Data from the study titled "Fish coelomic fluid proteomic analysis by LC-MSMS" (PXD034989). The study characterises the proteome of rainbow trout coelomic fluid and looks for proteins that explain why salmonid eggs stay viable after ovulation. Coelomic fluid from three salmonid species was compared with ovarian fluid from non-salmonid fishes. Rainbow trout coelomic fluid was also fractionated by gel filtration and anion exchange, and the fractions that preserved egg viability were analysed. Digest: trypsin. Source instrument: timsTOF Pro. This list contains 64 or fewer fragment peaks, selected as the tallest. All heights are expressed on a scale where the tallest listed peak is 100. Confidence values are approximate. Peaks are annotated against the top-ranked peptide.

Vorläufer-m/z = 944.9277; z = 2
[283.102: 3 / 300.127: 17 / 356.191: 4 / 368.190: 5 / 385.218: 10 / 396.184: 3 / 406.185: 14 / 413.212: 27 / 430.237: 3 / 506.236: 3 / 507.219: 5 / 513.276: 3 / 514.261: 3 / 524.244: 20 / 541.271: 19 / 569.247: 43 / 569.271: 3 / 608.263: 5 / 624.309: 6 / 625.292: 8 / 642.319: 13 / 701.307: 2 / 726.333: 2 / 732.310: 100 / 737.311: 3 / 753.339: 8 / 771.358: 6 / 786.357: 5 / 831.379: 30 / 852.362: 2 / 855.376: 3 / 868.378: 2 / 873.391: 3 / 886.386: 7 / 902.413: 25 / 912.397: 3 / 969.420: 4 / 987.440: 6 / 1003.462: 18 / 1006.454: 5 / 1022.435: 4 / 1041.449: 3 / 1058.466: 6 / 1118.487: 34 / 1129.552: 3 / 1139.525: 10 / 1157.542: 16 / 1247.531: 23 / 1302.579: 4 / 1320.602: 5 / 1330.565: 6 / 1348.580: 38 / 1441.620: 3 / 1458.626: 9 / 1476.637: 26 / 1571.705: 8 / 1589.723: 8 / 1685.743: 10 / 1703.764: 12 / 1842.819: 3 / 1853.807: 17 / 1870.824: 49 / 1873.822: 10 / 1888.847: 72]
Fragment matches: y3 (406.185), y4 (569.247), y5 (732.310), y6 (831.379), y7 (902.413), y8 (1003.462), y9 (1118.487), y10 (1247.531), y11 (1348.580), y12 (1476.637), y13 (1589.723), y14 (1703.764), b3 (300.127), b4 (413.212), b5 (541.271), b6 (642.319), b7 (771.358), b8 (886.386), b9 (987.440), b10 (1058.466), b11 (1157.542), b12 (1320.602), y11-H2O (1330.565), y12-H2O (1458.626), y13-H2O (1571.705), y13-H2O 2+ (786.357), y14-H2O (1685.743), b3-NH3 (283.102), b4-NH3 (396.184), b5-NH3 (524.244), b6-H2O (624.309), b6-NH3 (625.292), b8-H2O (868.378), b9-H2O (969.420), b10-NH3 (1041.449), b11-H2O (1139.525), b12-H2O (1302.579), a4 (385.218), a5 (513.276), precursor (1888.847), internal QNL (356.191)
ID: GQNLQTEDTAVYYC[Carbamidomethyl]AR
Est. probability: 99%
Bond coverage: 12 of 15
Measured neutral mass: 1887.841 Da